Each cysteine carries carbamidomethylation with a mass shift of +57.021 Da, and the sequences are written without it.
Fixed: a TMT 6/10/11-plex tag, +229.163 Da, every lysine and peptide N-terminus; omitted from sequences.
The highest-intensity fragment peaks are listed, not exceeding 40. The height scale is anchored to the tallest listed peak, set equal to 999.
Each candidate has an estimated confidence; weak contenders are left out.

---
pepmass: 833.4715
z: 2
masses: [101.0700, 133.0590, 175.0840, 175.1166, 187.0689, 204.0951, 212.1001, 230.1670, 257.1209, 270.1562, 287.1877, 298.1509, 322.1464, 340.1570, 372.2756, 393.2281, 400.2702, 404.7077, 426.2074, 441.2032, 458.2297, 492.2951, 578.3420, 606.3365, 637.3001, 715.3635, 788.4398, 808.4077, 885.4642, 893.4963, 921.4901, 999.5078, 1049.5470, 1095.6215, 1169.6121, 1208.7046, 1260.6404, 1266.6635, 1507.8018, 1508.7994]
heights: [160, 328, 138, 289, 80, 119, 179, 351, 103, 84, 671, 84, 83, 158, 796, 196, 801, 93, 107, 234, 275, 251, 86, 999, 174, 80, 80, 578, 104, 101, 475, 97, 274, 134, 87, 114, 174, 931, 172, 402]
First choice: GIPGLNGLSGIPGER
Chance of being right: 99%
PTMs: only the fixed ones
Theoretical neutral mass: 1664.9413 Da
Precursor mass error: -7.7 ppm
Explained intensity: 47%
Backbone bonds with an ion: 9 of 14
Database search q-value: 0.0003
Protein: Collagen IV NC1 domain-containing protein (V9GW22)
Precursor neutral mass: 1664.928 Da
Stretches of unproven order: G4-L5, G7-L8, S9-G10, P12-E14
What each peak is: 175.1166 y1, 458.2297 y4, 715.3635 y7, 885.4642 y9, 999.5078 y10, 1169.6121 y12, 1266.6635 y13, 287.1877 b1, 400.2702 b2, 1095.6215 b10, 1208.7046 b11, 441.2032 y4-NH3, 372.2756 a2, 187.0689 internal-GE, 230.1670 tag ion

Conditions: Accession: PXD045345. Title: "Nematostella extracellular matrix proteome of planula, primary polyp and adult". Origin (species): Nematostella vectensis. Conditions of this sample: material: decellularized mesoglea (extracellular matrix). Digestion enzyme: trypsin. What were the spectra measured on? Q Exactive.